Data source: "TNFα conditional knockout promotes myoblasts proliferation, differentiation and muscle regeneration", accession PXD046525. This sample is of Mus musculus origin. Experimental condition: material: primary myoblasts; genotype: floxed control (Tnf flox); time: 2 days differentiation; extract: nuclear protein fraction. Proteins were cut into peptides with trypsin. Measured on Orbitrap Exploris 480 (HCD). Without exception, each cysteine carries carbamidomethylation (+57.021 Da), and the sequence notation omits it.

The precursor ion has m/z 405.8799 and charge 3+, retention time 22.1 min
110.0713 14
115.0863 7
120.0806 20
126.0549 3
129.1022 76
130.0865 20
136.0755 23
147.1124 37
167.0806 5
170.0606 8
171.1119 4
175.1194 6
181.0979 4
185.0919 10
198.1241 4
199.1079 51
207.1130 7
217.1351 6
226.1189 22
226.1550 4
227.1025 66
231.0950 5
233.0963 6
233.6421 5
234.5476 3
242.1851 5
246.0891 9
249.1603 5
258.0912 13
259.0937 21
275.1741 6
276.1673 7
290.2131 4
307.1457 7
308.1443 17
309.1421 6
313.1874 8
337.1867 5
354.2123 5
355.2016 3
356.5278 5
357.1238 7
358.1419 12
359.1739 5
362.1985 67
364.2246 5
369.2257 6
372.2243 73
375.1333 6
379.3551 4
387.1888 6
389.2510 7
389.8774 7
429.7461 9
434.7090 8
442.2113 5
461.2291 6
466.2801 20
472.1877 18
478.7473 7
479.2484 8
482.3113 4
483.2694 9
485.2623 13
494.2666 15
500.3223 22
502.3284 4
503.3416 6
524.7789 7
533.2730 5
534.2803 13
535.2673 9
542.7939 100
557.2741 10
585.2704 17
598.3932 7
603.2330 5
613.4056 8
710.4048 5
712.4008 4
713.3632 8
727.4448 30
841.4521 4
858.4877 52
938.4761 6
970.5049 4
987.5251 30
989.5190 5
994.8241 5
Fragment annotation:
147.1124 y1 +K
275.1741 y2 +Q
372.2243 y3 +P
500.3223 y4 +K
613.4056 y5 +I
727.4448 y6 +N
364.2246 y6++
858.4877 y7 +M
429.7461 y7++
987.5251 y8 +E
494.2666 y8++
542.7939 y9++ +P
362.1985 y9+++
358.1419 b3 +MPE
603.2330 b5 +MN
535.2673 b9++
129.1022 y1-H2O
130.0865 y1-NH3
354.2123 y3-H2O
355.2016 y3-NH3
482.3113 y4-H2O
841.4521 y7-NH3
970.5049 y8-NH3
485.2623 y8-H2O++
534.2803 y9-NH3++
357.1238 internal EMN-H2O
359.1739 internal MNI
375.1333 internal EMN
472.1877 internal PEMN
585.2704 internal PEMNI
713.3632 internal PEMNIK
Putative peptide: MPEMNIKPQK
Probability correct: 0.99
Monoisotopic mass: 1214.6152 Da; Precursor error: +2.2 ppm; Intensity explained: 55%; Backbone bonds with an ion: 9 of 9; Protein: AHNAK nucleoprotein (Ahnak, E9Q616); Measured neutral mass: 1214.618 Da